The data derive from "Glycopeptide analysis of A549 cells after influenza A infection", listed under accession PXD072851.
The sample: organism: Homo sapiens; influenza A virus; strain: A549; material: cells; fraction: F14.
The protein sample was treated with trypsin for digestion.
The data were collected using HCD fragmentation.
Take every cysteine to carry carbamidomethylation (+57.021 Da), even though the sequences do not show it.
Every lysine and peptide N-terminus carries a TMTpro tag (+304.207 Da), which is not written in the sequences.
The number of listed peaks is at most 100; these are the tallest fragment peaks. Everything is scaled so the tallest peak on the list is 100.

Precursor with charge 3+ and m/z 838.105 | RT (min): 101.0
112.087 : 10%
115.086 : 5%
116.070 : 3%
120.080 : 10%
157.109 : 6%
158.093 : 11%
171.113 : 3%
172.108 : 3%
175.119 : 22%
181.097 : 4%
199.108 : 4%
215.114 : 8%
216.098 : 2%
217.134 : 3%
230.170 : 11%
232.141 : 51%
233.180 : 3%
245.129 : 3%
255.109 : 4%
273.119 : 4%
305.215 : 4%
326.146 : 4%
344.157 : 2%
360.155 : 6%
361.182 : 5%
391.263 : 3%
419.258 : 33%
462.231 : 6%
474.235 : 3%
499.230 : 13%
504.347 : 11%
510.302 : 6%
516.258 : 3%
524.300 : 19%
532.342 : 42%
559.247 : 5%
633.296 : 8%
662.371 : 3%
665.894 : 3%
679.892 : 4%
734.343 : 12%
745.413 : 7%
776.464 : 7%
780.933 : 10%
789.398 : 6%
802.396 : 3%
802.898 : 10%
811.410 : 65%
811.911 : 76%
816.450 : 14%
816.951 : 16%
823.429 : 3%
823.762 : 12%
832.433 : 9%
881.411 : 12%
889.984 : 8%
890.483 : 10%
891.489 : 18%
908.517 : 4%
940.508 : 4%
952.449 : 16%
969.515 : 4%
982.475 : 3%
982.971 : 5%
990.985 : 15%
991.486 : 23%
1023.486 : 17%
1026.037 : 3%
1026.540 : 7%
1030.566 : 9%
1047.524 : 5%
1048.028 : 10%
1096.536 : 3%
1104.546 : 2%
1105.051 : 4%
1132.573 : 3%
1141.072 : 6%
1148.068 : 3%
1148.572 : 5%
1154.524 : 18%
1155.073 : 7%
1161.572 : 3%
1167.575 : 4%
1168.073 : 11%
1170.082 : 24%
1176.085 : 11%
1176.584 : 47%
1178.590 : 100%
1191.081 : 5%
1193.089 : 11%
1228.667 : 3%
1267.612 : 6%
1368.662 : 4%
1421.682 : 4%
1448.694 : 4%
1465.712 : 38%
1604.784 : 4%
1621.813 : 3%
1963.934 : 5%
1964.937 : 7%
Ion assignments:
mz,ion
175.119,y1 +R
232.141,y2 +G
361.182,y3 +E
181.097,y3 2+
462.231,y4 +T
633.296,y6 +GN
734.343,y7 +T
881.411,y8 +F
952.449,y9 +A
1023.486,y10 +A
1154.524,y11 +M
1267.612,y12 +I
1368.662,y13 +T
1465.712,y14 +P
1621.813,y15 +R
811.410,y15 2+
990.985,y18 2+ +PFD
1047.524,y19 2+ +L
419.258,b1 +N
532.342,b2 +L
776.464,b4 +PF
891.489,b5 +D
524.300,b6 2+ +R
679.892,b9 2+ +PTI
745.413,b10 2+ +M
780.933,b11 2+ +A
816.450,b12 2+ +A
889.984,b13 2+ +F
940.508,b14 2+ +T
1026.037,b16 2+ +GN
157.109,y1-H2O
158.093,y1-NH3
215.114,y2-NH3
344.157,y3-NH3
559.247,y5-NH3
1448.694,y14-NH3
1604.784,y15-NH3
802.898,y15-NH3 2+
1963.934,y18-NH3
982.475,y18-NH3 2+
1030.566,b6-NH3
1228.667,b8-NH3
1132.573,b18-NH3 2+
391.263,a1
504.347,a2
832.433,parent-NH3 3+
171.113,internal PT-CO
199.108,internal PT
216.098,internal NT
217.134,internal PF-CO
245.129,internal PF
255.109,internal TGN-H2O
273.119,internal TGN
360.155,internal PFD
516.258,internal PFDR
112.087,R-NH3 immonium
120.080,F immonium
305.215,whole tag
811.911,y15 2+ M+1
816.951,b12 2+ M+1
890.483,b13 2+ M+1
982.971,y18-NH3 2+ M+1
991.486,y18 2+ M+1
1026.540,b16 2+ M+1
1048.028,y19 2+ M+1
1964.937,y18-NH3 M+1
Proposed peptide: NLPFDRPTIMAAFTGNTEGR, probability 0.99
Theoretical neutral mass: 2511.2865 Da
Organism: Influenza A
Residues the ladder does not order: P3-F4, G15-N16